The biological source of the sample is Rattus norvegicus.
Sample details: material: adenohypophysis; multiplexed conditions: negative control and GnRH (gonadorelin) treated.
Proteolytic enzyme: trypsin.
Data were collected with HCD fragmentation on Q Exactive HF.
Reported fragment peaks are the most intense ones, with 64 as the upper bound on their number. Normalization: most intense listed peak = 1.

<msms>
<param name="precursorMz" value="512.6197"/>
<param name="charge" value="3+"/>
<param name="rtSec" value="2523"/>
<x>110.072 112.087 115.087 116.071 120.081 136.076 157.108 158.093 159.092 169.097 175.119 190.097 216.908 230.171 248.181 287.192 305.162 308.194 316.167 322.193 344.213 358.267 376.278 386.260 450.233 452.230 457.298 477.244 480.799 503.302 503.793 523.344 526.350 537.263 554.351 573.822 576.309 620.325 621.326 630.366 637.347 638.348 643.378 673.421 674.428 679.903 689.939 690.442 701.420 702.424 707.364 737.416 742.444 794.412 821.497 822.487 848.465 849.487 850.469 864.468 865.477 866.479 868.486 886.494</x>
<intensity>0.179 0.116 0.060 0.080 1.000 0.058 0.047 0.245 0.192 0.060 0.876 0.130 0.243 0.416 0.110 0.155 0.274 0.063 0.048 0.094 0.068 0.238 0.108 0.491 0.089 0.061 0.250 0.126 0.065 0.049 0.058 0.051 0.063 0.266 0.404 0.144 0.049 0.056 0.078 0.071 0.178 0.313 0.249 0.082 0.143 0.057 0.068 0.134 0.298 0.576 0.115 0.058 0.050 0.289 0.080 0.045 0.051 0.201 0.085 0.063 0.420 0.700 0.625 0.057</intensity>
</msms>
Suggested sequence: (tmt)-NLWVSGLSSSTR 99%
PTMs: a TMT 6/10/11-plex tag on the N-terminus
Molecular formula: C64[13C]4H111N18[15N]O21
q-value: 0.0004
Annotated peaks: imm. R-NH3 112.087, y1-H2O 157.108, y1-NH3 158.093, imm. W 159.092, y1 175.119, whole tag 230.171, b1 344.213, y4 450.233, b2 457.298, y5 537.263, b3 643.378, y7 707.364, b4 742.444, y8 794.412, b6-H2O 868.486, b6 886.494